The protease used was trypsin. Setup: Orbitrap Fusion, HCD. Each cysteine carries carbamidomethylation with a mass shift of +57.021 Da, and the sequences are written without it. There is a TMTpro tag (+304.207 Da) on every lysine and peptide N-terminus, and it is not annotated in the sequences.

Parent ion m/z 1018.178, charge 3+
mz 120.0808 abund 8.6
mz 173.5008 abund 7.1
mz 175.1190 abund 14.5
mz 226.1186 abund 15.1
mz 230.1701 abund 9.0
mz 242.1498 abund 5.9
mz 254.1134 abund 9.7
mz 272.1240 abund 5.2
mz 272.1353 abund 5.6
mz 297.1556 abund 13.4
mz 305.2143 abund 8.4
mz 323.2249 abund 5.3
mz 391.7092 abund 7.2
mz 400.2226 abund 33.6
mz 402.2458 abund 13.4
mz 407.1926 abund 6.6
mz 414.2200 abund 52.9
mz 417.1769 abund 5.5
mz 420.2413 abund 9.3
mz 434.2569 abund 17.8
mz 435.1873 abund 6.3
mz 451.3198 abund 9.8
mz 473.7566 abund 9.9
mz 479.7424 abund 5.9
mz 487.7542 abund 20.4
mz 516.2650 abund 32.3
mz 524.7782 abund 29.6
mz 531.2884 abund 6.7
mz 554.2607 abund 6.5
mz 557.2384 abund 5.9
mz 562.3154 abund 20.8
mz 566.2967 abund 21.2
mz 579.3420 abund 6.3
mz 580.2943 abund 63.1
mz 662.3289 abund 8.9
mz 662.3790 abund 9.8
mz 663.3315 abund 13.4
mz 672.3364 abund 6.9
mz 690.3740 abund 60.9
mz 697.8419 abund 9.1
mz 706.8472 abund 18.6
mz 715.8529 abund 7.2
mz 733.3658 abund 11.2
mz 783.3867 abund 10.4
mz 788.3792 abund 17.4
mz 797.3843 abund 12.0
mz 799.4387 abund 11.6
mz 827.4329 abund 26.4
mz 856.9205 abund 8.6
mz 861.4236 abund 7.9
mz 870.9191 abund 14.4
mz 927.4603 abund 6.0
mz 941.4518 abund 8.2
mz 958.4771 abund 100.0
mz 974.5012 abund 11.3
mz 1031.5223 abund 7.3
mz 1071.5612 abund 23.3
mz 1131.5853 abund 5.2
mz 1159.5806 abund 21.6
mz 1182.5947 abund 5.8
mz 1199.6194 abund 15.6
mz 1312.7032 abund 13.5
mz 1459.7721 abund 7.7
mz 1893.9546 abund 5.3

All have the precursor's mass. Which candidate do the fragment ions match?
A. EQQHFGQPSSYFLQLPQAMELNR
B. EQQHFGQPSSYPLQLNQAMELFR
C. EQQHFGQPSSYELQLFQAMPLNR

Option: A; peptide: EQQHFGQPSSYFLQLPQAMELNR. Matching the b and y ions to the spectrum gives 29 for A, 17 for B and 18 for C.

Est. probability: 0.99
Matched peaks: 175.1190: y1, 402.2458: y3, 531.2884: y4, 662.3289: y5, 733.3658: y6, 861.4236: y7, 958.4771: y8, 479.7424: y8^2, 1071.5612: y9, 1199.6194: y10, 1312.7032: y11, 1459.7721: y12, 1893.9546: y16, 434.2569: b1, 562.3154: b2, 690.3740: b3, 827.4329: b4, 414.2200: b4^2, 974.5012: b5, 487.7542: b5^2, 1031.5223: b6, 516.2650: b6^2, 1159.5806: b7, 580.2943: b7^2, 672.3364: b9^2, 715.8529: b10^2, 797.3843: b11^2, 870.9191: b12^2, 927.4603: b13^2, 272.1353: y2-NH3, 941.4518: y8-NH3, 1182.5947: y10-NH3, 663.3315: b9-H2O^2, 706.8472: b10-H2O^2, 788.3792: b11-H2O^2, 662.3790: a3, 799.4387: a4, 1131.5853: a7, 226.1186: QP internal, 242.1498: LQ internal, 254.1134: PSS-H2O internal, 272.1240: PSS internal, 297.1556: PQA internal, 435.1873: PSSY internal, 557.2384: PQAME internal, 120.0808: imm. F, 305.2143: cleaved tag